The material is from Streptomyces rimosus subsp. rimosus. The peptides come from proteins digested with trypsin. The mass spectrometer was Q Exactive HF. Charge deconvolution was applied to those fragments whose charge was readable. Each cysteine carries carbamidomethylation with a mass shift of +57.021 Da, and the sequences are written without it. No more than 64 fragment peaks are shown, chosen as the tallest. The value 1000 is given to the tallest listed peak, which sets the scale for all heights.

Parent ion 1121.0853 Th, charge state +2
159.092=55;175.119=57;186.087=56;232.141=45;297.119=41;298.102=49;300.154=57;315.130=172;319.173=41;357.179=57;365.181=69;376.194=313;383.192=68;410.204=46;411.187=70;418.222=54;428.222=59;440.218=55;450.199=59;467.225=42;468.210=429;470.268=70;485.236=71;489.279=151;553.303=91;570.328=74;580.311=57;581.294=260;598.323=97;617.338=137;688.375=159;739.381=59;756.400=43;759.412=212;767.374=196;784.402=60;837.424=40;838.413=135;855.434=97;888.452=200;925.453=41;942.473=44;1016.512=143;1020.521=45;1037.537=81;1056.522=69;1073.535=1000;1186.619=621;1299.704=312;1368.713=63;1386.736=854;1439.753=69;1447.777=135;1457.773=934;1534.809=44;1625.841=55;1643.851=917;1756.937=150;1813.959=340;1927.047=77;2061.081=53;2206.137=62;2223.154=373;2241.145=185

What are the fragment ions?
175.119 = y1 +R, 232.141 = y2 +G, 319.173 = y3 +S, 376.194 = y4 +G, 489.279 = y5 +I, 617.338 = y6 +Q, 688.375 = y7 +A, 759.412 = y8 +A, 888.452 = y9 +E, 1016.512 = y10 +Q, 1073.535 = y11 +G, 1186.619 = y12 +L, 1299.704 = y13 +L, 1386.736 = y14 +S, 1457.773 = y15 +A, 1643.851 = y16 +W, 1756.937 = y17 +L, 1813.959 = y18 +G, 1927.047 = y19 +L, 186.087 = b2 +QG, 315.130 = b3 +E, 485.236 = b5 +LG, 598.323 = b6 +L, 784.402 = b7 +W, 855.434 = b8 +A, 942.473 = b9 +S, 1368.713 = y14-H2O, 1439.753 = y15-H2O, 1625.841 = y16-H2O, 297.119 = b3-H2O, 298.102 = b3-NH3, 410.204 = b4-H2O, 411.187 = b4-NH3, 467.225 = b5-H2O, 468.210 = b5-NH3, 580.311 = b6-H2O, 581.294 = b6-NH3, 767.374 = b7-NH3, 837.424 = b8-H2O, 838.413 = b8-NH3, 1037.537 = b10-H2O, 570.328 = a6, 756.400 = a7, 300.154 = GEL internal, 357.179 = GELG internal, 159.092 = Imm-W

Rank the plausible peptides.
QGELGLWASLLGQEAAQIGSGR, probability 99%

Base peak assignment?
Ion y11 is the peak at m/z 1073.535: the last 11 residues (GQEAAQIGSGR), charge 1+.

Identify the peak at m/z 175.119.
Ion: y1. m/z: 175.119. Corresponds to the last residue (R), charge 1+.